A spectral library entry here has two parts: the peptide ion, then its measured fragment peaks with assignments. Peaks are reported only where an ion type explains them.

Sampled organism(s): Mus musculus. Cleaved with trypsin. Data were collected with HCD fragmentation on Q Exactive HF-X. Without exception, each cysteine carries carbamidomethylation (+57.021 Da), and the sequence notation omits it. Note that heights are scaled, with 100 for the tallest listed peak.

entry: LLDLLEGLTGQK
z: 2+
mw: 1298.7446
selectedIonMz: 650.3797
Mz: [101.071, 102.055, 129.102, 130.087, 147.113, 199.181, 227.176, 258.147, 332.194, 342.203, 427.293, 433.242, 455.285, 471.243, 568.370, 603.346, 714.372, 732.389, 845.472, 958.559, 1056.568, 1073.587, 1186.674]
h: [16, 24, 78, 11, 28, 100, 47, 9, 14, 99, 13, 26, 24, 7, 6, 58, 14, 63, 54, 26, 9, 81, 8]
label: ["imm. Q", "imm. E", "y1-18", "y1-17", "y1", "a2", "b2", "y2-17", "y3", "b3", "a4", "y4", "b4", "internal DLLE", "b5", "y6", "y7-18", "y7", "y8", "y9", "y10-17", "y10", "y11"]
Confidence: very high, 99%